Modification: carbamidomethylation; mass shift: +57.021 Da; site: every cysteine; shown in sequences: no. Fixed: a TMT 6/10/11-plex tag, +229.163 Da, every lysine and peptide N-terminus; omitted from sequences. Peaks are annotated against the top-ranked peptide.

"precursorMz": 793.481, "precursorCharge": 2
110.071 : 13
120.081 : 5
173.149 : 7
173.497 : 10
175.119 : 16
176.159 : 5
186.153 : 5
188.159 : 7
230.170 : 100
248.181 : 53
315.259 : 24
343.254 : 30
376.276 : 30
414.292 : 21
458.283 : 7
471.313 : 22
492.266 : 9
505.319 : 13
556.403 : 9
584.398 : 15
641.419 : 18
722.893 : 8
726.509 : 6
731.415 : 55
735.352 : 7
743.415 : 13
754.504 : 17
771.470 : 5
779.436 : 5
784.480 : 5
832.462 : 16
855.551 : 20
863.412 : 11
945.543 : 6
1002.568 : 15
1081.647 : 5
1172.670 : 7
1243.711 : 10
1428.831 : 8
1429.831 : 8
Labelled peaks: 230.170 (whole tag), 315.259 (a1), 343.254 (b1), 376.276 (y1), 414.292 (b2), 471.313 (b3), 505.319 (y2), 556.403 (a4), 584.398 (b4), 641.419 (b5), 726.509 (a6), 731.415 (y4), 754.504 (b6), 784.480 (precursor-18(2+)), 832.462 (y5), 855.551 (b7), 945.543 (y6), 1002.568 (y7), 1081.647 (b9), 1172.670 (y9), 1243.711 (y10)
Possible peptides:
1. IAGLGLTPEEK - 0.99
Modified residues: only the fixed ones
Elemental formula: C66[13C]8H126N14[15N]2O21
Matched intensity: 69%
Backbone bonds with an ion: 9 of 10
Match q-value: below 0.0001
Protein's organism: Sus scrofa
Precursor neutral mass: 1584.947 Da

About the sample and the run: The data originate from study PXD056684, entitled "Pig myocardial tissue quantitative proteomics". Origin (species): Sus scrofa domesticus. Sample conditions: strain: Large White; material: myocardial tissue. The peptides result from digestion with trypsin. Spectra from Orbitrap Fusion, fragmentation method HCD.